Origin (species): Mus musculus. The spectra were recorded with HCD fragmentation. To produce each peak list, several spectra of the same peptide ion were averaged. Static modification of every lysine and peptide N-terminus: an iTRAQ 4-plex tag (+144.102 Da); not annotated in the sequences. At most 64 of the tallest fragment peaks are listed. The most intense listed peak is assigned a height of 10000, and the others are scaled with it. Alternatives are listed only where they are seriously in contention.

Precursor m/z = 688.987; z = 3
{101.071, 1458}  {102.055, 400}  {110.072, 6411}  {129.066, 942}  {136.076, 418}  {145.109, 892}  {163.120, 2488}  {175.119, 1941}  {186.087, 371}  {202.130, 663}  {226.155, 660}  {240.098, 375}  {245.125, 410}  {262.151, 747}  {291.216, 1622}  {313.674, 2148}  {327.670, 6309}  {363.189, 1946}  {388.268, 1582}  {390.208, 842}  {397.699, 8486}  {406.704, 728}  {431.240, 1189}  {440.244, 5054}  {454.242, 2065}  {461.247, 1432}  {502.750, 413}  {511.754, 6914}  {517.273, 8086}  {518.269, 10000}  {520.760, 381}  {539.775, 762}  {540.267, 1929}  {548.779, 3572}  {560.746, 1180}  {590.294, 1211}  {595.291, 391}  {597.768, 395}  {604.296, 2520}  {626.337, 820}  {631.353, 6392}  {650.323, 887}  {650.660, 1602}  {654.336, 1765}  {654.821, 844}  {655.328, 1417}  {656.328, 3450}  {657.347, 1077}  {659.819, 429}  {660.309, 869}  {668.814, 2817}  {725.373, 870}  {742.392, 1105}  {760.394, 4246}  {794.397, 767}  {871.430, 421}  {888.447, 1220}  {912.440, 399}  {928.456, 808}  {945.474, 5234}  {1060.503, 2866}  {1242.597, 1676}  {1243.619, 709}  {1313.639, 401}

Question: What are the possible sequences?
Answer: GLSDHAS(ph)LDGQELGAQSR
Confidence: very high, 99%

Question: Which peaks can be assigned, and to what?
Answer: immonium Q = 101.071; immonium E = 102.055; immonium H = 110.072; internal GA = 129.066; cleaved tag = 145.109; y1 = 175.119; internal GQ = 186.087; b1 = 202.130; y2-NH3 = 245.125; y2 = 262.151; b5 2+ = 327.670; b6 2+ = 363.189; y3 = 390.208; b7-H3PO4 2+ = 397.699; b8-H3PO4 2+ = 454.242; y4 = 461.247; b9-H3PO4 2+ = 511.754; b4 = 517.273; y5 = 518.269; b10-H3PO4 2+ = 540.267; b9 2+ = 560.746; b11-H3PO4 2+ = 604.296; a5 = 626.337; y6 = 631.353; b5 = 654.336; precursor-H3PO4 3+ = 656.328; b12-H3PO4 2+ = 668.814; b6 = 725.373; y7-H2O = 742.392; y7 = 760.394; b7-H3PO4 = 794.397; y8-NH3 = 871.430; y8 = 888.447; y9-NH3 = 928.456; y9 = 945.474; y10 = 1060.503; y12-H3PO4 = 1242.597; y12-H3PO4 isotope = 1243.619; y13-H3PO4 = 1313.639

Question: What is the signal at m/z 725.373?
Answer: It is b6 at m/z 725.373: the first 6 residues (GLSDHA), charge 1+.

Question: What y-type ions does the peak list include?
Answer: y1, y2, y3, y4, y5, y6, y7, y8, y9 and y10.

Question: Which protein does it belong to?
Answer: SH3 domain-binding protein 5-like (Sh3bp5l, Q99LH9), residues 355 to 372.